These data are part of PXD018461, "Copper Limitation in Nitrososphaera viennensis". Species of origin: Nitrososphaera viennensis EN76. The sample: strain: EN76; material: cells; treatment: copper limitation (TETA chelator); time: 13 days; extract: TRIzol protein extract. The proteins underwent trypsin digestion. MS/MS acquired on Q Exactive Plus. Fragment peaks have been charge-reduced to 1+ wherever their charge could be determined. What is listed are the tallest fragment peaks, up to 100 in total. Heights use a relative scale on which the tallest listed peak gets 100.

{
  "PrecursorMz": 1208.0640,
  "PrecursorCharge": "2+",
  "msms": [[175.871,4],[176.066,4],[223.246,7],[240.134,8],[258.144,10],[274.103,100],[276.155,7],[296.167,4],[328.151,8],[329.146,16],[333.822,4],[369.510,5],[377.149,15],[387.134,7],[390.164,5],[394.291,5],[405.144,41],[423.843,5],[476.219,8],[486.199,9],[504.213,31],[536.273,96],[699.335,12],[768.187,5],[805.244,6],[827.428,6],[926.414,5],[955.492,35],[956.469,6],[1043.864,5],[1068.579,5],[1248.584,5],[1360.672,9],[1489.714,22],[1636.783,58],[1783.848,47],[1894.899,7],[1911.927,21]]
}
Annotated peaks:
y2 +EK 276.155
y4 +PY 536.273
y5 +Y 699.335
y6 +K 827.428
y8 +GA 955.492
y9 +L 1068.579
y11 +EY 1360.672
y12 +E 1489.714
y13 +F 1636.783
y14 +F 1783.848
y15 +Q 1911.927
y15++ 956.469
b3 +TGD 274.103
b4 +M 405.144
b5 +V 504.213
b8 +QFF 926.414
y2-H2O 258.144
y15-NH3 1894.899
b4-H2O 387.134
b5-H2O 486.199
a4 377.149
a5 476.219
int(PYE) 390.164
First choice: TGDMVQFFEEYLGAKYPYEK
ID confidence: firm, 99%
Could also be: none found
Elemental formula: C113H159N23O34S
Explained intensity: 86%
Source protein: Putative membrane alanyl aminopeptidase (NVIE_018390, A0A060HHL3)
Measured neutral mass: 2414.113 Da
Residues the ladder does not order: T1-D3, E10-Y11, G13-A14, P17-Y18, E19-K20